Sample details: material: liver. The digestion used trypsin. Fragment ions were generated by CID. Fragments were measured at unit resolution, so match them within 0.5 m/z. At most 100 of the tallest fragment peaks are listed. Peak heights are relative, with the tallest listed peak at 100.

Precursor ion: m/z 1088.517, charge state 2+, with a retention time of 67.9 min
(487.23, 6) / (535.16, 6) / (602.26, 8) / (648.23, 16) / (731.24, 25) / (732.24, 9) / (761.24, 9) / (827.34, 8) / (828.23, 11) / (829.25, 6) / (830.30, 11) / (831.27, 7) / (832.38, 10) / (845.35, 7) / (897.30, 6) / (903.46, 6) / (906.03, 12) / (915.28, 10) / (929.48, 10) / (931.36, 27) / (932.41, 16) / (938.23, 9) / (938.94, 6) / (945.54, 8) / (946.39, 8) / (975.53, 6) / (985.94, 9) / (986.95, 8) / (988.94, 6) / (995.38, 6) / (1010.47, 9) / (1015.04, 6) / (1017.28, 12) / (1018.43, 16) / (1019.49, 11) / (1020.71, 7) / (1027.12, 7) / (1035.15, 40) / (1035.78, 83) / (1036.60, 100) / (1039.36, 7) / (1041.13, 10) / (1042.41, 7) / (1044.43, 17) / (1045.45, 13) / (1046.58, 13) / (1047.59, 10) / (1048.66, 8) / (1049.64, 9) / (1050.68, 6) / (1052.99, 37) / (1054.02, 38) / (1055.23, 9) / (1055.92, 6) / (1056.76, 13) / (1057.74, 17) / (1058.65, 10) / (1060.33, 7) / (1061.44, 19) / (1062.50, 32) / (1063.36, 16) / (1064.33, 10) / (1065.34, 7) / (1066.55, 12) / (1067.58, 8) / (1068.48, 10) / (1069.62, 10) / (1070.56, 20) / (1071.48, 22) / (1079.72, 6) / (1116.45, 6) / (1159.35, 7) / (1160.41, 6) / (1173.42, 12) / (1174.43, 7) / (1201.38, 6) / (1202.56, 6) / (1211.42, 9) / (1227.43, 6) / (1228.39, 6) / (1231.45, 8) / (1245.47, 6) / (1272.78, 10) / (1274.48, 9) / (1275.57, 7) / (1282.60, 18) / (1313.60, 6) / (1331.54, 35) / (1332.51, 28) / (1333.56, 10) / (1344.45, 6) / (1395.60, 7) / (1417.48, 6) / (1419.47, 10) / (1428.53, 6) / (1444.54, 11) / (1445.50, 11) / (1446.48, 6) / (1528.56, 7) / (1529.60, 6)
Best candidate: [+57.0215]-DLGLSESGEDVNAAILDESGK
Est. probability: 0.35
Annotated peaks:
- y(5), 535.16
- y(6), 648.23
- a(7), 731.24
- y(7), 761.24
- y(8), 832.38
- y(9), 903.46
- b(9), 945.54
- y(10), 1017.28
- b(10)-H2O, 1042.41
- b(10), 1060.33
- y(11), 1116.45
- b(11), 1159.35
- b(13), 1344.45
- b(15), 1528.56
- b(15) isotope, 1529.60